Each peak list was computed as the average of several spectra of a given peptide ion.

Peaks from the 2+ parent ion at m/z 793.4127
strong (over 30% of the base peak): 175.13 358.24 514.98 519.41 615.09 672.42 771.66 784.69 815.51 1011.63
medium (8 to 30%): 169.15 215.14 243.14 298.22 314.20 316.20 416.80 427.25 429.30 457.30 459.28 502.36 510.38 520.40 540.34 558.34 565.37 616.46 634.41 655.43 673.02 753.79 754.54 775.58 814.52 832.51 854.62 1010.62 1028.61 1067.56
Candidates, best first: {"IEDVTPVPTDSTRR": "secure"}
PTMs: none; Monoisotopic mass: 1584.8107 Da; Backbone bonds with an ion: 9 of 13; Order not fixed by the main ion series: I1-E2, P8-T9, S11-R13
What each peak is:
- 175.13: y1
- 519.41: y4
- 634.41: y5
- 832.51: y7
- 416.80: y7++
- 1028.61: y9
- 514.98: y9++
- 565.37: y10++
- 615.09: y11++
- 672.42: y12++
- 243.14: b2
- 358.24: b3
- 457.30: b4
- 558.34: b5
- 655.43: b6
- 754.54: b7
- 1067.56: b10
- 314.20: y2-NH3
- 502.36: y4-NH3
- 616.46: y5-H2O
- 814.52: y7-H2O
- 815.51: y7-NH3
- 1010.62: y9-H2O
- 1011.63: y9-NH3
- 540.34: b5-H2O
- 215.14: a2
- 429.30: a4
- 784.69: parent-H2O++
- 520.40: y4 13C

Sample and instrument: Source species: Zea mays. Fragmentation was done with HCD. Fragment tolerance: 0.5 m/z.